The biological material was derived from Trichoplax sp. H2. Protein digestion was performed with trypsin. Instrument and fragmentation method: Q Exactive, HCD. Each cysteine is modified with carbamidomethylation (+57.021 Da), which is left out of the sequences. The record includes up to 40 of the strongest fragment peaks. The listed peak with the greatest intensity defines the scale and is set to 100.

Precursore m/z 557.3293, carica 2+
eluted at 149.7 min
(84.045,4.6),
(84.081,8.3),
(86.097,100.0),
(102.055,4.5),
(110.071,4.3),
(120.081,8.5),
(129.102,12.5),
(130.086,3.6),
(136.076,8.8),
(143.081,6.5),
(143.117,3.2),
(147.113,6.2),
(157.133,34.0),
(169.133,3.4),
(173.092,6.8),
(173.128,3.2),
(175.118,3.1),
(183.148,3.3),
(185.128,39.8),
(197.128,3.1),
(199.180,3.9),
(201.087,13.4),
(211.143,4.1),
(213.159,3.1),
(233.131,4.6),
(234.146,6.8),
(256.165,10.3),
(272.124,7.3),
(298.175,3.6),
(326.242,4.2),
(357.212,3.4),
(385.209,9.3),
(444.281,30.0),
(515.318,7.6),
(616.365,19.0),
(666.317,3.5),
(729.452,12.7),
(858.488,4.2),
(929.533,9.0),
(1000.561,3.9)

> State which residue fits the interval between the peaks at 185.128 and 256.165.
Measured gap 71.037 versus residue mass 71.037: a match to alanine (A).

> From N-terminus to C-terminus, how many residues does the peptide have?
11 residues.

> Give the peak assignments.
147.11 → y1 +K
234.15 → y2 +S
444.28 → y4 +PL
515.32 → y5 +A
616.37 → y6 +T
729.45 → y7 +I
858.49 → y8 +E
929.53 → y9 +A
1000.56 → y10 +A
185.13 → b2 +IA
256.17 → b3 +A
385.21 → b4 +E
129.10 → y1-H2O
130.09 → y1-NH3
157.13 → a2
357.21 → a4
143.08 → int. AA
173.09 → int. TA
183.15 → int. PL-CO
201.09 → int. AE
211.14 → int. PL
272.12 → int. AAE
298.18 → int. PLS
84.05 → imm. E-H2O
84.08 → imm. K-NH3
86.10 → imm. L/I
102.06 → imm. E

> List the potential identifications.
IAAEITAPLSK
Probability: 0.99

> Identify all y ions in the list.
y1, y2, y4, y5, y6, y7, y8, y9 and y10.

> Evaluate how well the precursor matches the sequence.
Calculation gives m/z 557.3293, hence an error of -0.1 ppm.

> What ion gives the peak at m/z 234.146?
Peak at m/z 234.146, assigned y2: the last 2 residues (SK), charge 1+.

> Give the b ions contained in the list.
b2, b3 and b4.